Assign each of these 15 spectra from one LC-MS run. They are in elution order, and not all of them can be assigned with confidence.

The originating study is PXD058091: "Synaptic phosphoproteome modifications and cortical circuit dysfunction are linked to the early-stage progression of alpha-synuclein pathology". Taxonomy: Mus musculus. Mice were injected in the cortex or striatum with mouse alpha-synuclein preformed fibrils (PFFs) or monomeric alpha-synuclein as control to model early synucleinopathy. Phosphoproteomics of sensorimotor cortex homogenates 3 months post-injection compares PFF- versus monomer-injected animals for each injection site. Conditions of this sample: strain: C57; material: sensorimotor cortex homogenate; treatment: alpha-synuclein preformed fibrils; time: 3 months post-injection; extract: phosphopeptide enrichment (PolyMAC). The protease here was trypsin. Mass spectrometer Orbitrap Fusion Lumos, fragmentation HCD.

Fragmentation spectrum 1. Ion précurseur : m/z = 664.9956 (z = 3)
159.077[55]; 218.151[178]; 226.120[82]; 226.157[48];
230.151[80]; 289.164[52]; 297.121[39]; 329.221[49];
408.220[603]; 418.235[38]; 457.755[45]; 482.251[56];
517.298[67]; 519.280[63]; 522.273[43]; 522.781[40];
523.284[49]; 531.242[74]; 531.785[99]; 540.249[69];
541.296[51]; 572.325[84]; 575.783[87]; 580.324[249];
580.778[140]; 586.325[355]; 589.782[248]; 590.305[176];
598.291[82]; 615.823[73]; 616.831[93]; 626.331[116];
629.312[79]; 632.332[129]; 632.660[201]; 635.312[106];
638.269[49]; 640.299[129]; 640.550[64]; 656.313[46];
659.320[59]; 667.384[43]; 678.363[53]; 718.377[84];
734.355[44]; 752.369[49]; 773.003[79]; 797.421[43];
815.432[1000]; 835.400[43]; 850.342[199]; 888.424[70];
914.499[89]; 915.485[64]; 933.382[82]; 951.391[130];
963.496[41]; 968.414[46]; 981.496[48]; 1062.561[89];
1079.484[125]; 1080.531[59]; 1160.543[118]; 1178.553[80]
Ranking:
#1 SASS(+79.97)PKPDTKVPQATAEAK (confidence 80%)
#2 SAS(+79.97)SPKPDTKVPQATAEAK (confidence 15%)
Protein: Cell cycle exit and neuronal differentiation protein 1 (Cend1, Q9JKC6)
Organism: Mus musculus
What each peak is (best match):
b2+ 159.077
y2+ 218.151
int PQ 226.120
int PK 226.157
int TK 230.151
int TKV 329.221
y8++ 408.220
y4+ 418.235
y9++ 457.755
y5+ 519.280
b10-H2O++ 531.242
b10++ 540.249
y11++ 572.325
b11-H2O++ 580.778
b11++ 589.782
int PQATAE 598.291
precursor-H3PO4+++ 632.332
precursor-NH3+++ 659.320
int PKPDTK 667.384
y13++ 678.363
y7+ 718.377
b8-H3PO4+ 752.369
y8-H2O+ 797.421
y8+ 815.432
b8+ 850.342
b17++ 888.424
y9+ 914.499
b9-H2O+ 933.382
b9+ 951.391
b10+ 1079.484
b11-H2O+ 1160.543
b11+ 1178.553

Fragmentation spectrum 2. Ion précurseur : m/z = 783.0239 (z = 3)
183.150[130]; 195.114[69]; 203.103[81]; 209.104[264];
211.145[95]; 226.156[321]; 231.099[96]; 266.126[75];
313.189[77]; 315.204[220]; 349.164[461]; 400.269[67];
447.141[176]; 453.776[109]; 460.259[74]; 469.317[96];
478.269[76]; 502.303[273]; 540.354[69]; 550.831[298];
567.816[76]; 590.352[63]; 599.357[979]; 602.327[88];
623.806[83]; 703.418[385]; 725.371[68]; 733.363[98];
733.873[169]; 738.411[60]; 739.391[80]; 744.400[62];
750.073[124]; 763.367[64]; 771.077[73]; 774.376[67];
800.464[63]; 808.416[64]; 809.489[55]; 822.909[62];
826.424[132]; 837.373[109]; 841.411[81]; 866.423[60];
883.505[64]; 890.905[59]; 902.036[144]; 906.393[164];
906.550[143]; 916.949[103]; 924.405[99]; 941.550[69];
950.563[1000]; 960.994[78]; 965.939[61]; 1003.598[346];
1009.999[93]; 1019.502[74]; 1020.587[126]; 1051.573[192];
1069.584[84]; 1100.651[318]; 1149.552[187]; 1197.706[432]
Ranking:
#1 TESVTSGPLSPEGS(+79.97)PSKS(+79.97)PSKK (confidence 15%)
#2 TESVTSGPLSPEGSPSKS(+79.97)PS(+79.97)KK (confidence 10%)
#3 TESVTSGPLSPEGS(+79.97)PS(+79.97)KSPSKK (confidence 5%)
#4 TESVTSGPLS(+79.97)PEGSPSKS(+79.97)PSKK (confidence 5%)
What each peak is (best match):
a2+ 203.103
b2+ 231.099
y16-H3PO4++ 822.909
y7+ 841.411
y17-H3PO4++ 866.423
y17-H2O++ 906.393
y18-H3PO4++ 916.949
y18++ 965.939
y20-H3PO4++ 1009.999

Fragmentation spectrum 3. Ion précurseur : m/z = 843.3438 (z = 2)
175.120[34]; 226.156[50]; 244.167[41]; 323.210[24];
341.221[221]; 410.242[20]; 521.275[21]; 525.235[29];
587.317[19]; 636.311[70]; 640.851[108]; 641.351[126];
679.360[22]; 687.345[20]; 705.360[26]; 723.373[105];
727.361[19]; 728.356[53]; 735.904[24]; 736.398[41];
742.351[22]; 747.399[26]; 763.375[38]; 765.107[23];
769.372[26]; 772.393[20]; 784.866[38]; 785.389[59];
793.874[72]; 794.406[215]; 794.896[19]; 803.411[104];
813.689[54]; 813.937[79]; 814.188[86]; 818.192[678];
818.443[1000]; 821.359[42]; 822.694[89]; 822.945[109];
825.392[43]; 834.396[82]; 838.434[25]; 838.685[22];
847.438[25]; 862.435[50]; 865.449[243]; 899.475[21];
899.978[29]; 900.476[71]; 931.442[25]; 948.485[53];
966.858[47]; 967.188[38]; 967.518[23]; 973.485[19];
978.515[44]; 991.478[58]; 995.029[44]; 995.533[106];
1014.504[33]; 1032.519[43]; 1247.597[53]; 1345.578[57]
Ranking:
#1 TSTS(+79.97)VTS(+79.97)VNQASTSR (confidence 20%)
#2 TS(+79.97)TSVTS(+79.97)VNQASTSR (confidence 15%)
#3 T(+79.97)STSVTS(+79.97)VNQASTSR (confidence 15%)
#4 TSTS(+79.97)VT(+79.97)SVNQASTSR (confidence 10%)
What each peak is (best match):
y1+ 175.120
y5+ 521.275
y7+ 763.375
y8+ 862.435
y9-H3PO4+ 931.442
y10-H3PO4+ 1032.519

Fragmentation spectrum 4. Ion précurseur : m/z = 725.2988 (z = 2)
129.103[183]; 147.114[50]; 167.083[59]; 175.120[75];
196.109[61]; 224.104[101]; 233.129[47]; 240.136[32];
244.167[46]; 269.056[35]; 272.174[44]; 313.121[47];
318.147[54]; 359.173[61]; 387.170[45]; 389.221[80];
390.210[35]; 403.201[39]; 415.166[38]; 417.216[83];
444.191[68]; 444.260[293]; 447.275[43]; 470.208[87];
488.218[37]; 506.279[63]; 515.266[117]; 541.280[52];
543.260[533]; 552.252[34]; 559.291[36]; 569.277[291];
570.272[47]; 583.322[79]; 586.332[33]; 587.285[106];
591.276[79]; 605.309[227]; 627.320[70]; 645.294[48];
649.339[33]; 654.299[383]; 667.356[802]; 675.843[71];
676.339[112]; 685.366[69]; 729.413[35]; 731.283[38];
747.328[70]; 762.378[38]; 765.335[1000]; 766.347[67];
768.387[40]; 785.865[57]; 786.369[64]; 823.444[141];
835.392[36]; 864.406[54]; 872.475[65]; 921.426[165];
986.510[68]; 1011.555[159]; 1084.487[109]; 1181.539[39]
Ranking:
#1 TS(+79.97)PYGVPGS(+79.97)PATR (confidence 75%)
#2 T(+79.97)SPYGVPGS(+79.97)PATR (confidence 20%)
Protein: Potassium/sodium hyperpolarization-activated cyclic nucleotide-gated channel 2 (Hcn2, O88703)
Organism: Mus musculus
What each peak is (best match):
y1+ 175.120
b2+ 269.056
int PYG 318.147
int PYGV 417.216
y4+ 444.260
b5-H3PO4+ 488.218
b6-H3PO4+ 587.285
y11++ 591.276
y7-H3PO4+ 667.356
y7-H2O+ 747.328
y7+ 765.335
y9-H3PO4+ 823.444
y8+ 864.406
y9+ 921.426
y10-H3PO4+ 986.510
y10+ 1084.487
y11+ 1181.539

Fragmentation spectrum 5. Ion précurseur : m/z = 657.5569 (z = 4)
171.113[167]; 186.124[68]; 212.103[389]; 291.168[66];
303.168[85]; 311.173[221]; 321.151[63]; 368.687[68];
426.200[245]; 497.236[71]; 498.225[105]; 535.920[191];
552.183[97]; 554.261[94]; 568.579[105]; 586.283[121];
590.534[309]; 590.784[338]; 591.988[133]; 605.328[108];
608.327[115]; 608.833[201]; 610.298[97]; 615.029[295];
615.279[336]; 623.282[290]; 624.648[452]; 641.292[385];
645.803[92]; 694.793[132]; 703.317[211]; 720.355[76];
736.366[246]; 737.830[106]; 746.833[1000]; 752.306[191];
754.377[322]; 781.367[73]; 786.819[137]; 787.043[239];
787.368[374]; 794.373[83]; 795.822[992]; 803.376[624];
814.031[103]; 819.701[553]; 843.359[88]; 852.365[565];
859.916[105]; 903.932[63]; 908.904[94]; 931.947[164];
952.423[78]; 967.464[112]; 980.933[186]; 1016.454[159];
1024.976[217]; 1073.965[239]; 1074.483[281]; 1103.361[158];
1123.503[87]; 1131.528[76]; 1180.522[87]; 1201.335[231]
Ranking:
#1 AVPNVDAGSIISDTERS(+79.97)DDGKESGK (confidence 70%)
#2 AVPNVDAGSIISDT(+79.97)ERSDDGKESGK (confidence 30%)
Protein: Neurobeachin (Nbea, Q9EPN1)
Organism: Mus musculus
What each peak is (best match):
b2+ 171.113
y2-H2O+ 186.124
int PN 212.103
y3+ 291.168
y6++ 303.168
int VPN 311.173
int PNVD 426.200
int PNVDA 497.236
int PNVDAG 554.261
y15+++ 568.579
y6+ 605.328
y23++++ 615.029
y23++++ iso1 615.279
y12-H3PO4++ 645.803
y12++ 694.793
y7+ 720.355
y14-H3PO4++ 746.833
y13++ 752.306
y14-H2O++ 786.819
b9-NH3+ 794.373
y14++ 795.822
y15-H3PO4++ 803.376
y23+++ 819.701
y15-H2O++ 843.359
y15++ 852.365
y16-H3PO4++ 859.916
y16++ 908.904
y18-H3PO4++ 931.947
y17++ 952.423
y19-H3PO4++ 967.464
y18++ 980.933
y19++ 1016.454
y20-H3PO4++ 1024.976
y20++ 1073.965
y21++ 1123.503
y22-H3PO4++ 1131.528
y22++ 1180.522

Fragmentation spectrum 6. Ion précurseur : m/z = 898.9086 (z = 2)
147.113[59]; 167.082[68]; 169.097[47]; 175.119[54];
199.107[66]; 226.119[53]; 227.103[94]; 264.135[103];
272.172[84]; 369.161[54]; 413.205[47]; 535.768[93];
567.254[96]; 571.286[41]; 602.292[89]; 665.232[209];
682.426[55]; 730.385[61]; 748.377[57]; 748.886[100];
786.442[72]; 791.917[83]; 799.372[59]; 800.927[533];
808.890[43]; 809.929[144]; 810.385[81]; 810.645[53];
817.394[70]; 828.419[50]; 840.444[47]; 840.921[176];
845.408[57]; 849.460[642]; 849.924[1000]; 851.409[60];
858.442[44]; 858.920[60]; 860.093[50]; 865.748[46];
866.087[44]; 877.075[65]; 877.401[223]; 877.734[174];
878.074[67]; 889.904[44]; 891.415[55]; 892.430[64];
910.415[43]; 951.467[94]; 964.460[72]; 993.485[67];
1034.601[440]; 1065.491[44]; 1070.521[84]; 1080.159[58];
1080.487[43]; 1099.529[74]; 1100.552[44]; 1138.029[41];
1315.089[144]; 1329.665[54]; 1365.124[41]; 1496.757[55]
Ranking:
#1 KGS(+79.97)DGAS(+79.97)PPASPSIIPR (confidence 90%)
Modifications: phosphorylation on S3 and phosphorylation on S7
Protein: Mitogen-activated protein kinase kinase kinase 10 (Map3k10, Q66L42)
Organism: Mus musculus
What each peak is:
b2-NH3+ 169.097
y1+ 175.119
y2+ 272.172
b7-H3PO4+ 665.232
y6+ 682.426
precursor-H2O++ 889.904
y10+ 1034.601
y13+ 1329.665

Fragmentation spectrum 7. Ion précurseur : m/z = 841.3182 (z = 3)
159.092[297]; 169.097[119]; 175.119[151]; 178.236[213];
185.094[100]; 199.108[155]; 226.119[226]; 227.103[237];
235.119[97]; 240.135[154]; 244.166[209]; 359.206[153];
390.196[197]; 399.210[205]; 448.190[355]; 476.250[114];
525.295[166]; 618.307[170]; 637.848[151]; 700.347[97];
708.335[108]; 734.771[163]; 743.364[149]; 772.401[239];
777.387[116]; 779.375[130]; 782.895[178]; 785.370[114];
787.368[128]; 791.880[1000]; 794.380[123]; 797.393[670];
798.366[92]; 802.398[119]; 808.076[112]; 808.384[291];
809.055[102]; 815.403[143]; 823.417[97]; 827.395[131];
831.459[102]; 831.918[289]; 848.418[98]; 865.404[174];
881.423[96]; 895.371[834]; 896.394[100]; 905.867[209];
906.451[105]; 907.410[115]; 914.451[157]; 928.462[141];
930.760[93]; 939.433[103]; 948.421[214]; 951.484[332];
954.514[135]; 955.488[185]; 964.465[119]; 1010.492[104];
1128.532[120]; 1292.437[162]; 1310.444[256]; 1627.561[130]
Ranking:
#1 EC(+57.02)SEFGHSDTC(+57.02)WMPGQSS(+79.97)PSR (confidence 70%)
#2 EC(+57.02)SEFGHSDTC(+57.02)WMPGQS(+79.97)SPSR (confidence 15%)
Protein: Protocadherin 1 (Pcdh1, F7BJK1)
Organism: Mus musculus
What each peak is (best match):
immonium W 159.092
y1+ 175.119
y3+ 359.206
y8++ 448.190
y7-H3PO4+ 700.347
y8-H3PO4+ 797.393
y8+ 895.371
b11-H2O+ 1292.437
b11+ 1310.444
b13+ 1627.561

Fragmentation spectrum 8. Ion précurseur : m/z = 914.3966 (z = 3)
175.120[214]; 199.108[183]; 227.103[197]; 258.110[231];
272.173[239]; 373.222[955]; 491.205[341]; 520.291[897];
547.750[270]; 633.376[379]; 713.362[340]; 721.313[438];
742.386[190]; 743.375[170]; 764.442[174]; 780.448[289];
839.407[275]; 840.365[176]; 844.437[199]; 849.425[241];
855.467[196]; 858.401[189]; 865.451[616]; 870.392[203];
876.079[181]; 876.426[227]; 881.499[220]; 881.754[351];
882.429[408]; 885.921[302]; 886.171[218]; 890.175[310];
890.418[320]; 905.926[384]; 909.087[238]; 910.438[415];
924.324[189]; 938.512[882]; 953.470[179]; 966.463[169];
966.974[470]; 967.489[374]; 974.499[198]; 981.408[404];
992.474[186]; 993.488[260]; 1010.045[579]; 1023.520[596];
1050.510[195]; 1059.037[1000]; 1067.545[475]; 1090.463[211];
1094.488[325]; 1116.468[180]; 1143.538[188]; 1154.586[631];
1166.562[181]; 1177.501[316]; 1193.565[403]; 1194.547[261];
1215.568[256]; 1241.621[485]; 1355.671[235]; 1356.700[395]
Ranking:
#1 M(+15.99)QKEFGEDLVEQNSSYVQDS(+79.97)PSK (confidence 45%)
#2 M(+15.99)QKEFGEDLVEQNSSYVQDSPS(+79.97)K (confidence 10%)
What each peak is (best match):
b8++ 491.205
b9++ 547.750
y7-H3PO4+ 742.386
y7+ 840.365
precursor-H3PO4+++ 881.754
b8+ 981.408
y9-H3PO4+ 992.474
y9+ 1090.463
b9+ 1094.488
y10+ 1177.501
b10+ 1193.565

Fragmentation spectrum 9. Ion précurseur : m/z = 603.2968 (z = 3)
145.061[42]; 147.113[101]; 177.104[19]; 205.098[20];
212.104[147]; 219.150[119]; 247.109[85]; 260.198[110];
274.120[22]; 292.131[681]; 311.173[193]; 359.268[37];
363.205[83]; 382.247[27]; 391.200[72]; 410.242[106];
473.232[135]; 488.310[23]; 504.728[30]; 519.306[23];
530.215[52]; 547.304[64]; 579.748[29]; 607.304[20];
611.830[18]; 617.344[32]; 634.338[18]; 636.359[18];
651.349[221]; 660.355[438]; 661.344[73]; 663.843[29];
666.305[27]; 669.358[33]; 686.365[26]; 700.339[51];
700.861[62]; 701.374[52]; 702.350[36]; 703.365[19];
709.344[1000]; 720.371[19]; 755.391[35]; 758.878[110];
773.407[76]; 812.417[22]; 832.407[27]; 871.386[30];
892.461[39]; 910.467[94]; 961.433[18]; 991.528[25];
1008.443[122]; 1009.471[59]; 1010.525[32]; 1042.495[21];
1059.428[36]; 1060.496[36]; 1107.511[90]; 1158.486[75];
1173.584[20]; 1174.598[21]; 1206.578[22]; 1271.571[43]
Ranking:
#1 SGFVPNVVHSS(+79.97)EEVIK (confidence 65%)
#2 SGFVPNVVHS(+79.97)SEEVIK (confidence 35%)
Protein: Ras-related protein Rab-39B (Rab39b, Q8BHC1)
Organism: Mus musculus
What each peak is (best match):
b2+ 145.061
y1+ 147.113
int GF-CO 177.104
int GF 205.098
int PN 212.104
y2+ 260.198
b3-H2O+ 274.120
b3+ 292.131
int VPN 311.173
y3+ 359.268
a4+ 363.205
b4+ 391.200
int VPNV 410.242
y4+ 488.310
y8++ 504.728
int PNVVH 547.304
y11-H3PO4++ 611.830
int PNVVHS 634.338
y12-H3PO4++ 660.355
y12-H2O++ 700.339
y12++ 709.344
y13++ 758.878
y7-H3PO4+ 773.407
y14++ 832.407
y7+ 871.386
y8-H3PO4+ 910.467
y8+ 1008.443
y9+ 1107.511
y10+ 1206.578

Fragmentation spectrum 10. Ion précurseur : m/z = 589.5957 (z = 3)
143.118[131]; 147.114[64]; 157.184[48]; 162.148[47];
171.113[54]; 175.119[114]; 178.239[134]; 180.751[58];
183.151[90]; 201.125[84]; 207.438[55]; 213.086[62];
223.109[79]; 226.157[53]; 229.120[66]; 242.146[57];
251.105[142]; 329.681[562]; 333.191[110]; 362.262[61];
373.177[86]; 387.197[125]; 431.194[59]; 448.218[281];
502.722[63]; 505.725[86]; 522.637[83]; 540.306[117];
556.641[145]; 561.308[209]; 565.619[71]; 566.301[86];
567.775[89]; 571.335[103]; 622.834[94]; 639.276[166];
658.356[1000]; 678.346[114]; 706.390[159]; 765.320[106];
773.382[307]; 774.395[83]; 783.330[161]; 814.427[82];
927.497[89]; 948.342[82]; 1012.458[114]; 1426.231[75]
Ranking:
#1 DSAS(+79.97)PGAASGLDPLDSAR (confidence 70%)
#2 DS(+79.97)ASPGAASGLDPLDSAR (confidence 15%)
Protein: Potassium/sodium hyperpolarization-activated cyclic nucleotide-gated channel 2 (Hcn2, O88703)
Organism: Mus musculus
What each peak is (best match):
int GL-CO 143.118
int GL 171.113
y1+ 175.119
int LD-CO 201.125
int DP 213.086
int LD 229.120
y6++ 329.681
y3+ 333.191
int SGLD 373.177
y7++ 387.197
y4-NH3+ 431.194
y4+ 448.218
y5+ 561.308
b8-H3PO4+ 639.276
y6+ 658.356
y7+ 773.382
b10-H3PO4+ 783.330

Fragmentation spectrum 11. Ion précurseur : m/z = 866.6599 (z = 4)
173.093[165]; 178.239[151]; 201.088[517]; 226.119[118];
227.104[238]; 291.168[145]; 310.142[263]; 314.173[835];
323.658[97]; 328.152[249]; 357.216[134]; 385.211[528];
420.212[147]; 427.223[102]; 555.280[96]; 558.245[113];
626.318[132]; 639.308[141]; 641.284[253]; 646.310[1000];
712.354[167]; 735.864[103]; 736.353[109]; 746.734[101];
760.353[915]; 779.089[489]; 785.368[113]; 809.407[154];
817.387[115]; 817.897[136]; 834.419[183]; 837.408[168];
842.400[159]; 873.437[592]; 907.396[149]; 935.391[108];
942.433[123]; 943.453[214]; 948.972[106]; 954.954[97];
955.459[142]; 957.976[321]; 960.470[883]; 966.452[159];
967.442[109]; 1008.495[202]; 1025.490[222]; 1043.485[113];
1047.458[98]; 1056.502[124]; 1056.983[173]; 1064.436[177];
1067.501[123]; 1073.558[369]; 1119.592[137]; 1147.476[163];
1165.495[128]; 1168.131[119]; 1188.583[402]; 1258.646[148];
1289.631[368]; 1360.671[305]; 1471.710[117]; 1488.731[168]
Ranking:
#1 AELAPETTETPVET(+79.97)PETVQATDLSLNPEEGSK (confidence 45%)
#2 AELAPETTET(+79.97)PVETPETVQATDLSLNPEEGSK (confidence 45%)
#3 AELAPETT(+79.97)ETPVETPETVQATDLSLNPEEGSK (confidence 5%)
Protein: Proline-rich transmembrane protein 2 (Prrt2, E9PUL5)
Organism: Mus musculus
What each peak is (best match):
a2+ 173.093
b2+ 201.088
int PE 227.104
y3+ 291.168
int PET-H2O 310.142
b3+ 314.173
y6++ 323.658
int PET 328.152
a4+ 357.216
b4+ 385.211
y4+ 420.212
int ETPV 427.223
int PETVQ 555.280
int PETTE 558.245
int PETVQA 626.318
y6+ 646.310
b7+ 712.354
y14-H2O++ 735.864
y14-NH3++ 736.353
y7+ 760.353
y8+ 873.437
y18-H2O++ 948.972
y18++ 957.976
y9+ 960.470
b10-H2O+ 1025.490
y10+ 1073.558
y11+ 1188.583
y12+ 1289.631
y13+ 1360.671
y14-NH3+ 1471.710
y14+ 1488.731

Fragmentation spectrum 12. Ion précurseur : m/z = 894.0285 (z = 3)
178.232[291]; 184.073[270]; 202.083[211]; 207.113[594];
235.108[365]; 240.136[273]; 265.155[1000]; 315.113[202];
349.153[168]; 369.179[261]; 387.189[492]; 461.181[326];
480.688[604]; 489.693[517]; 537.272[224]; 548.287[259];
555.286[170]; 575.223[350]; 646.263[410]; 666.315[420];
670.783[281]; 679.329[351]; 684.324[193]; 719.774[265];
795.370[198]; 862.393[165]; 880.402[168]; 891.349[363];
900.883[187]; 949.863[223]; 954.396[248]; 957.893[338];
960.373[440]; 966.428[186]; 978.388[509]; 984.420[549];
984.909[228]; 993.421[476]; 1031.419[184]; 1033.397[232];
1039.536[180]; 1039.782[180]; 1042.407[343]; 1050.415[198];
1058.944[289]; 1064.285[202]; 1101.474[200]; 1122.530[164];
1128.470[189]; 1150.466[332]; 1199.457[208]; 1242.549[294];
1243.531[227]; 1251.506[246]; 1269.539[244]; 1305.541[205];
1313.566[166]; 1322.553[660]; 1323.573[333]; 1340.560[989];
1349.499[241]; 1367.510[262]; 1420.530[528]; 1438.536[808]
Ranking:
#1 EKEPAEGNES(+79.97)SEAPS(+79.97)PVNAMNSFV (confidence 70%)
#2 EKEPAEGNESS(+79.97)EAPS(+79.97)PVNAMNSFV (confidence 15%)
Protein: Neuronal cell adhesion molecule (Nrcam, Q810U4)
Organism: Mus musculus
What each peak is (best match):
int NS-H2O 184.073
int NS 202.083
int SF-CO 207.113
int SF 235.108
b2-H2O+ 240.136
y2+ 265.155
int NSF 349.153
b3-H2O+ 369.179
b3+ 387.189
int PS(+79.97)PV 461.181
b5-H2O+ 537.272
b5+ 555.286
int PS(+79.97)PVN 575.223
int PS(+79.97)PVNA 646.263
b6-H2O+ 666.315
b13-H3PO4++ 670.783
b6+ 684.324
b13++ 719.774
b17-H3PO4++ 900.883
b17++ 949.863
b18-H3PO4++ 957.893
b9-H2O+ 966.428
b9+ 984.420
b19-H3PO4++ 993.421
b19-H2O++ 1033.397
b19++ 1042.407
b20-H3PO4++ 1058.944
b22-H2O++ 1199.457
b12-H3PO4+ 1269.539
y12+ 1313.566
b13-H3PO4+ 1340.560
b12-H2O+ 1349.499
b12+ 1367.510
b13-H2O+ 1420.530
b13+ 1438.536

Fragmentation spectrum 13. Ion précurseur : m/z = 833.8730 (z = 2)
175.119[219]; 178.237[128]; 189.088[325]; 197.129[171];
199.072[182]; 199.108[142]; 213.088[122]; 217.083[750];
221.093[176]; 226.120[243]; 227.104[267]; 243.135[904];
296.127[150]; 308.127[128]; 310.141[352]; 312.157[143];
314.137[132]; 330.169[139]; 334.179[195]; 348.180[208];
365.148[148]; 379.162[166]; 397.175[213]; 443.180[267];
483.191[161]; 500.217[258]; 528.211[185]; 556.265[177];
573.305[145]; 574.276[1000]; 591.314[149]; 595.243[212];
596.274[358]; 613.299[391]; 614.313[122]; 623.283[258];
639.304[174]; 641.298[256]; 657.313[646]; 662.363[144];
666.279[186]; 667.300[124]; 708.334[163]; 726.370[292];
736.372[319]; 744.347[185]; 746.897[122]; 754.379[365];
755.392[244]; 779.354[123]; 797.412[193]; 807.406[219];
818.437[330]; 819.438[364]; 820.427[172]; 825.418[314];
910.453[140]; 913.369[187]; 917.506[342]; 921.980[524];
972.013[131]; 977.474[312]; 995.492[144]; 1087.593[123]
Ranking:
#1 YGSGYLLAST(+79.97)PESEL (confidence 75%)
#2 YGSGYLLAS(+79.97)TPESEL (confidence 25%)
Protein: Sodium-dependent neutral amino acid transporter SLC6A17 (Slc6a17, Q8BJI1)
Organism: Mus musculus
What each peak is (best match):
b2+ 221.093
y2-H2O+ 243.135
int PES-H2O 296.127
b3+ 308.127
int PES 314.137
y3-H2O+ 330.169
int GYL 334.179
y3+ 348.180
b4+ 365.148
int PESE 443.180
a5+ 500.217
b5+ 528.211
y5-H2O+ 556.265
y5+ 574.276
a6+ 613.299
b6-H2O+ 623.283
b6+ 641.298
y6-H3PO4+ 657.313
b7-H2O+ 736.372
y7-H3PO4+ 744.347
b7+ 754.379
b8-H2O+ 807.406
b8+ 825.418
y8+ 913.369
b10-H3PO4+ 995.492

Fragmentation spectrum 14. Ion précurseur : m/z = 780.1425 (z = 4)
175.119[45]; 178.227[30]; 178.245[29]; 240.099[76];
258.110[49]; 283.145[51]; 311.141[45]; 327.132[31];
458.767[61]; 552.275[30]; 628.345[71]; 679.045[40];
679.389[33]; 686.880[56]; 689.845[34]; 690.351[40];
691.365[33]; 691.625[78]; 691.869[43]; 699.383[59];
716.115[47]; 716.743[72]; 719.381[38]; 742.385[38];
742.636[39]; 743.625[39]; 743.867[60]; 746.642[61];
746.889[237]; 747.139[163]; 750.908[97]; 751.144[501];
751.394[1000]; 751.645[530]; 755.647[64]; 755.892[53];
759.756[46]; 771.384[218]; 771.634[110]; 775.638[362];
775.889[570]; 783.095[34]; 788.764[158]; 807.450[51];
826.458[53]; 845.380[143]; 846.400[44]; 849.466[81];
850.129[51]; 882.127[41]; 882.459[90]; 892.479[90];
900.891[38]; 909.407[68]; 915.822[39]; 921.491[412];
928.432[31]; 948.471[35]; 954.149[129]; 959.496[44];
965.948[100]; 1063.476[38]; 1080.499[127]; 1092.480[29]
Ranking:
#1 EQS(+79.97)ESLSELRQHLQLVEDETELLRR (confidence 50%)
#2 EQSES(+79.97)LSELRQHLQLVEDETELLRR (confidence 35%)
#3 EQSESLS(+79.97)ELRQHLQLVEDETELLRR (confidence 10%)
Protein: Microtubule cross-linking factor 3 (Mtcl3, Q6NZL0)
Organism: Mus musculus
What each peak is (best match):
y1+ 175.119
b2-H2O+ 240.099
b2+ 258.110
b3-H3PO4+ 327.132
y7++ 458.767
y16+++ 679.045
y11++ 686.880
y17+++ 716.743
y12++ 750.908
precursor-H3PO4++++ 755.647
precursor-H3PO4++++ iso1 755.892
y18+++ 759.756
precursor-H2O++++ 775.638
precursor-NH3++++ 775.889
y19+++ 788.764
y13++ 807.450
y20+++ 826.458
y23+++ 954.149

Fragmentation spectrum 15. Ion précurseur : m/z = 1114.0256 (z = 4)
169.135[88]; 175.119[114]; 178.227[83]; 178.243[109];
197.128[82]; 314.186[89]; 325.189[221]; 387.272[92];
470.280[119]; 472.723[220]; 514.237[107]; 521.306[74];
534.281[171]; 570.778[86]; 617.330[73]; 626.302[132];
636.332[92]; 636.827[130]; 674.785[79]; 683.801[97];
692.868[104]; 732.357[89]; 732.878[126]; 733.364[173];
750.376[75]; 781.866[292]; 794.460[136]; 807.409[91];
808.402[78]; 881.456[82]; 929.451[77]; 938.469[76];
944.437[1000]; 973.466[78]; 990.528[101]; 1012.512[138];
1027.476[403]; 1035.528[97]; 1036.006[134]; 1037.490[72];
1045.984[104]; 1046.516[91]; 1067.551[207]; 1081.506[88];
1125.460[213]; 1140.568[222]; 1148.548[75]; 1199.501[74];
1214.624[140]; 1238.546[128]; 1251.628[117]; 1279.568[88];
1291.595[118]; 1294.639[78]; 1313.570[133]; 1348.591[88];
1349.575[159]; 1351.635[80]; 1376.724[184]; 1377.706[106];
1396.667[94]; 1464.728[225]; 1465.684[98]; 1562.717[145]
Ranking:
#1 (-17.03)-QVVPPFKPNISGEFGLDNFDSQFTNEPVQLT(+79.97)PDDDDIVR (confidence 90%)
Modifications: cyclisation to pyroglutamate on the N-terminus and phosphorylation on T31
Protein: Protein kinase C iota type (Prkci, Q62074)
Organism: Mus musculus
What each peak is:
int VP-CO 169.135
y1+ 175.119
int VP 197.128
int PNI 325.189
y3+ 387.272
int PPFK 470.280
y8++ 472.723
y9-H3PO4++ 514.237
y10-H3PO4++ 570.778
y5+ 617.330
y11-H2O++ 674.785
y11++ 683.801
y6+ 732.357
y13-H3PO4++ 732.878
y13++ 781.866
y8+ 944.437
b9+ 990.528
y17++ 1027.476
b19++ 1035.528
y9+ 1125.460
y10-H3PO4+ 1140.568
y10+ 1238.546
y11-H2O+ 1348.591
y11-NH3+ 1349.575
b13+ 1376.724
y13-H3PO4+ 1464.728
y12+ 1465.684
y13+ 1562.717